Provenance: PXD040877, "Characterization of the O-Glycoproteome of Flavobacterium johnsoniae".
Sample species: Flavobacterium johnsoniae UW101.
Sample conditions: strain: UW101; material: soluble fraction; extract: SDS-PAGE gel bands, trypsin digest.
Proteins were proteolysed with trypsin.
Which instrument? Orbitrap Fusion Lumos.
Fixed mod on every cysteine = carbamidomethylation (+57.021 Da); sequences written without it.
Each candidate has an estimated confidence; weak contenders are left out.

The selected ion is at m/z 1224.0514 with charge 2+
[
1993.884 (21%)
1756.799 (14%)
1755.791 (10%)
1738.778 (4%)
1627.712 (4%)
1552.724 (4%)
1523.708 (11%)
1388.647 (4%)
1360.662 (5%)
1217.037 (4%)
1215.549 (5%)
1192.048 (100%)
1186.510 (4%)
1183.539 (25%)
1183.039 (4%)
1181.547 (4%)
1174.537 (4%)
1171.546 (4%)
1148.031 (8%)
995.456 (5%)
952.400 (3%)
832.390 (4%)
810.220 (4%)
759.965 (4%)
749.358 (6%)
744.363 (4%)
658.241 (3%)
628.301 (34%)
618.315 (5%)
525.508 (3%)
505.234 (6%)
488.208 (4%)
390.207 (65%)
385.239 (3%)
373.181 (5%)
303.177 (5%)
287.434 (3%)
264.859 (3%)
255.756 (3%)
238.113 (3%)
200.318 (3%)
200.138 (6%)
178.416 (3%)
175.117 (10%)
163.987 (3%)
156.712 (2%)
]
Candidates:
* NIREDQQGFNSVYM[+15.9949]MLDSGAR	85%
* none of these	15%
Mods: oxidation on M14
Error: -5.0 ppm
Bonds covered: 8 of 20
Protein match: DNA-directed RNA polymerase subunit beta' (rpoC, A5FIJ4)
Identified fragments:
175.117,y1
303.177,y3
390.207,y4
505.234,y5
618.315,y6
749.358,y7
628.301,b5
1388.647,b12
373.181,y4-NH3
488.208,y5-NH3
832.390,y8-CH4SO
995.456,y9-CH4SO
1181.547,y11-CH4SO
1755.791,y16-CH4SO
1993.884,b17-CH4SO
200.138,a2
1192.048,precursor-CH4SO²⁺
1215.549,precursor-NH3²⁺
1756.799,y16-CH4SO 13C